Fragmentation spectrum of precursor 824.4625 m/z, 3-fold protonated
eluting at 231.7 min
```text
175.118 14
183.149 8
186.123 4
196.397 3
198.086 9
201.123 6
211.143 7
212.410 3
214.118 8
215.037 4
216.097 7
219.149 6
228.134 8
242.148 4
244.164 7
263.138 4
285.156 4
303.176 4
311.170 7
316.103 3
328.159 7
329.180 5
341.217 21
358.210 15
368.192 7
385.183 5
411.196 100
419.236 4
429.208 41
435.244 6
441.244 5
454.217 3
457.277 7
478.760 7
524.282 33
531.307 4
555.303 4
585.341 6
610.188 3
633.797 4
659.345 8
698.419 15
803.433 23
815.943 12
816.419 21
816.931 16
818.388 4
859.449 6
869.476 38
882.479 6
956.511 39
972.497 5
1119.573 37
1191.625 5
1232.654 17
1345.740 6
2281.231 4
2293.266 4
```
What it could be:
#1 (+43.01)-GLNTIPLFVQLLYSPIENIQR, highly likely
Formula: C114H183N29O32 | Error: +2.9 ppm | Backbone bonds with an ion: 11 of 20 | Protein: Catenin beta-1 (CTNNB1, P35222) | Protein positions: 592-612 | Stretches of unproven order: G1-L2, I5-Q10, P15-I16, E17-I19
Fragment ions: 175.118: y1, 303.176: y2, 659.345: y5, 869.476: y7, 435.244: y7^2, 956.511: y8, 478.760: y8^2, 1119.573: y9, 1232.654: y10, 1345.740: y11, 214.118: b2, 328.159: b3, 429.208: b4, 411.196: b4-H2O, 524.282: b5-H2O, 186.123: a2, 183.149: internal-IP-CO, 198.086: internal-NT-H2O, 211.143: internal-IP, 216.097: internal-NT, 228.134: internal-LN, 242.148: internal-QL, 311.170: internal-LNT-H2O, 329.180: internal-LNT, 341.217: internal-VQL, 358.210: internal-PLF, 457.277: internal-PLFV, 698.419: internal-PLFVQL

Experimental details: Sampled organism(s): Homo sapiens. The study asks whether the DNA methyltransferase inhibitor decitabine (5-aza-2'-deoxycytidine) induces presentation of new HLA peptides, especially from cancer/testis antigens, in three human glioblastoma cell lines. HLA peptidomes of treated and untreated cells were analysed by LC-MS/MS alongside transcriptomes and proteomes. Experimental condition: material: glioblastoma cell line cells. Fragmentation used: HCD.